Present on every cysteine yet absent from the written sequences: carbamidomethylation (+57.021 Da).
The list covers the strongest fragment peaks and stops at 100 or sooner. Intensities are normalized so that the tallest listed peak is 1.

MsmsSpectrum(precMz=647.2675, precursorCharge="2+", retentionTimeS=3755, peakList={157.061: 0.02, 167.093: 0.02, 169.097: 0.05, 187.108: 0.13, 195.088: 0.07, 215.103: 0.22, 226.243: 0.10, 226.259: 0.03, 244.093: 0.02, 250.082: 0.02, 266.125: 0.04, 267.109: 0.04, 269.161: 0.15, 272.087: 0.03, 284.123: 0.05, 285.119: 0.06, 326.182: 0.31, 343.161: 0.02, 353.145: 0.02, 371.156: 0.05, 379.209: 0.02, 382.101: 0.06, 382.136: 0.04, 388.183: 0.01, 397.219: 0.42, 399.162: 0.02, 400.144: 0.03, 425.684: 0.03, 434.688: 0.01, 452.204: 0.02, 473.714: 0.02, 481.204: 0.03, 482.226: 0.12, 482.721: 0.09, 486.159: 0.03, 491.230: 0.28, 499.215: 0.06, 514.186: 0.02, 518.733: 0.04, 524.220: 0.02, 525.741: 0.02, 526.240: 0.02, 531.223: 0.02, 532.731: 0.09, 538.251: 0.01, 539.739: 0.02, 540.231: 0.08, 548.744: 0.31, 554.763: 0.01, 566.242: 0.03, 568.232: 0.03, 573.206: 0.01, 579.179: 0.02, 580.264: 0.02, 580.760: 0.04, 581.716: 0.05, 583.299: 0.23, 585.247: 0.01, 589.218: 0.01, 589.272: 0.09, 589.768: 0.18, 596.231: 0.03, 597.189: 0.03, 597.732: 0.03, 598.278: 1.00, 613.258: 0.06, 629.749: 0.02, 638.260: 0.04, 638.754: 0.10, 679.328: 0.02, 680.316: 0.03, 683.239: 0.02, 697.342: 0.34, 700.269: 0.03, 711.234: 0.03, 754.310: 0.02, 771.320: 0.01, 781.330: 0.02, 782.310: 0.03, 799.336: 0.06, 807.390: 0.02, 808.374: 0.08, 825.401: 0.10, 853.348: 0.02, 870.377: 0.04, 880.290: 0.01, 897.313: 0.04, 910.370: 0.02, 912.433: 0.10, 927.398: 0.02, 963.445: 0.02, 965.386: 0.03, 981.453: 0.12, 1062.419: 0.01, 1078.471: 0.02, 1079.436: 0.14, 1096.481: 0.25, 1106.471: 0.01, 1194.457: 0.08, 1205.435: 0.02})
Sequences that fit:
#1 VDS(ph)SQNWAGHI (very high, 99%)
Modified residues: phosphorylation on S3
Chemical formula: C52H77N16O21P
Calculated monoisotopic mass: 1292.5187 Da
Precursor mass error: +1.4 ppm
Share of listed intensity explained: 75%
Cleavages seen: 10 of 10
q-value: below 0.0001
Precursor neutral mass: 1292.520 Da
Residues whose order the peaks leave open: none
Matched peaks: 269.16 y2, 326.18 y3, 397.22 y4, 583.30 y5, 697.34 y6, 825.40 y7, 912.43 y8, 1079.44 y9, 1194.46 y10, 597.73 y10(2+), 215.10 b2, 382.10 b3, 597.19 b5, 711.23 b6, 897.31 b7, 581.72 b10(2+), 379.21 y4-H2O, 680.32 y6-NH3, 808.37 y7-NH3, 981.45 y9-H3PO4, 491.23 y9-H3PO4(2+), 1096.48 y10-H3PO4, 548.74 y10-H3PO4(2+), 589.22 y10-NH3(2+), 284.12 b3-H3PO4, 371.16 b4-H3PO4, 499.22 b5-H3PO4, 579.18 b5-H2O, 613.26 b6-H3PO4, 799.34 b7-H3PO4, 880.29 b7-NH3, 870.38 b8-H3PO4, 927.40 b9-H3PO4, 532.73 b10-H3PO4(2+), 573.21 b10-NH3(2+), 187.11 a2, 683.24 a6, 598.28 prec-H3PO4(2+), 638.26 prec-H2O(2+), 638.75 prec-NH3(2+), 167.09 internal-GH-CO, 195.09 internal-GH, 266.13 internal-AGH, 452.20 internal-WAGH

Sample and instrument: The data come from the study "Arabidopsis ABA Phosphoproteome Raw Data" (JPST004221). The biological source of the sample is Arabidopsis thaliana. The sample: strain: Col-0; genotype: wild type; material: root; treatment: abscisic acid (ABA); dose: 50 µM; time: 0 min; extract: phosphopeptide enrichment (HAMMOC). Protease used: trypsin. The instrument in this experiment was Q Exactive; ions were fragmented by HCD.